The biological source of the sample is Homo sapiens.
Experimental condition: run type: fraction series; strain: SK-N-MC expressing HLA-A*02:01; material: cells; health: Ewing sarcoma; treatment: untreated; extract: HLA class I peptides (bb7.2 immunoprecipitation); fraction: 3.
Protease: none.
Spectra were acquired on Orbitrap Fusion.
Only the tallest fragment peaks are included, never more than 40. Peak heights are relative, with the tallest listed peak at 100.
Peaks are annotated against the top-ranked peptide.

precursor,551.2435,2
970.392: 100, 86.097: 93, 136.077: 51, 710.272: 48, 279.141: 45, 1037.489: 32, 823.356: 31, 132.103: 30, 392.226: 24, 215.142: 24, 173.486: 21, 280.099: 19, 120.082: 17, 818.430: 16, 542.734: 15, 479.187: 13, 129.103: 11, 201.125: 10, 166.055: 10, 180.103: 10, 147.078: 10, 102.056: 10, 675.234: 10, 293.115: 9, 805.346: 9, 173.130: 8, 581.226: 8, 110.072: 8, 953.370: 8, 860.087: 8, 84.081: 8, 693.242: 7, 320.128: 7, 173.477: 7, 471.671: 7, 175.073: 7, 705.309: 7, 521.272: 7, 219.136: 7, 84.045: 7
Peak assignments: 132.103 is y1; 279.141 is y2; 392.226 is y3; 521.272 is y4; 175.073 is b2; 581.226 is b5; 710.272 is b6; 823.356 is b7; 970.392 is b8; 215.142 is y2-CH4SO; 320.128 is b3-H2O; 693.242 is b6-NH3; 805.346 is b7-H2O; 953.370 is b8-NH3; 147.078 is a2; 542.734 is p-NH3++; 293.115 is int YE; 84.045 is imm. E-H2O; 86.097 is imm. L/I; 102.056 is imm. E; 136.077 is imm. Y
Sequence: SSYENELM(ox)L
Confidence in the match: high
Modified residues: oxidation on M8 | Molecular formula: C46H72N10O19S | Share of listed intensity explained: 71% | Backbone bonds with an ion: 5 of 8 | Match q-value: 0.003 | Precursor neutral mass: 1100.472 Da